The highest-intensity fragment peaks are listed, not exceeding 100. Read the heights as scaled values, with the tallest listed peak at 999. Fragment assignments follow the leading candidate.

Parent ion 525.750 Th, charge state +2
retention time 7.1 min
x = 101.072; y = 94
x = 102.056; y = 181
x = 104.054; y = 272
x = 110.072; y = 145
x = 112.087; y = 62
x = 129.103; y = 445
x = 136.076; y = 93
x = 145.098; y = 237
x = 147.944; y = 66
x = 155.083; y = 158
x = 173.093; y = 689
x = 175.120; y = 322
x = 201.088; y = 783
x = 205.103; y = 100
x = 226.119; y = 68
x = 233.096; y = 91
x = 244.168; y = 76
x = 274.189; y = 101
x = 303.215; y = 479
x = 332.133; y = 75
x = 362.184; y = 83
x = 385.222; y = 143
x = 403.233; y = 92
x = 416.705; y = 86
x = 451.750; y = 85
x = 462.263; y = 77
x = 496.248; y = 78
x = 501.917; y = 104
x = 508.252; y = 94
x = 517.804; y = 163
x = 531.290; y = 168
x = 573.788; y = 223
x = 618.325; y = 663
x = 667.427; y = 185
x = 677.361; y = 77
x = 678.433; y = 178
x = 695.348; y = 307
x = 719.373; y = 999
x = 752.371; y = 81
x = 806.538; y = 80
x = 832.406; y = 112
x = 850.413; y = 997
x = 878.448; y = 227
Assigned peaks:
y1 +R: 175.120
y2 +V: 274.189
y3 +E: 403.233
y4 +Q: 531.290
y5 +S: 618.325
y6 +T: 719.373
y7 +M: 850.413
b2 +AE: 201.088
b3 +M: 332.133
y3-18: 385.222
y7-18: 832.406
y7-18^2+: 416.705
a2: 173.093
int(MT-28): 205.103
int(MT): 233.096
imm. Q: 101.072
imm. E: 102.056
imm. M: 104.054
imm. R-17: 112.087
Call: AEMTSQEVR
How sure: 99%
Modified residues: none
Elemental formula: C41H71N13O17S
Calculated monoisotopic mass: 1049.4812 Da
Share of listed intensity explained: 61%
Cleavages seen: 7 of 8
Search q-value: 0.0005
From protein: Adenylyl-sulfate reductase (DEACI_0465, A0A8S0XAH9)
Location: 235-243
Protein's organism: Acididesulfobacillus acetoxydans
Measured neutral mass: 1049.485 Da
Specificity: one end was not made by the enzyme

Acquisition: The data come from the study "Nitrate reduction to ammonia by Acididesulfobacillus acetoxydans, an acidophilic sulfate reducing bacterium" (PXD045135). The sample was prepared from Acididesulfobacillus acetoxydans. The sample: strain: DSM 29876; material: cells; medium: anoxic basal medium with glycerol and yeast extract; time: mid-exponential phase; treatment: sulfate as electron acceptor (20 mM sulfate). Proteins were subjected to digestion with trypsin. Setup: Orbitrap Exploris 480, HCD.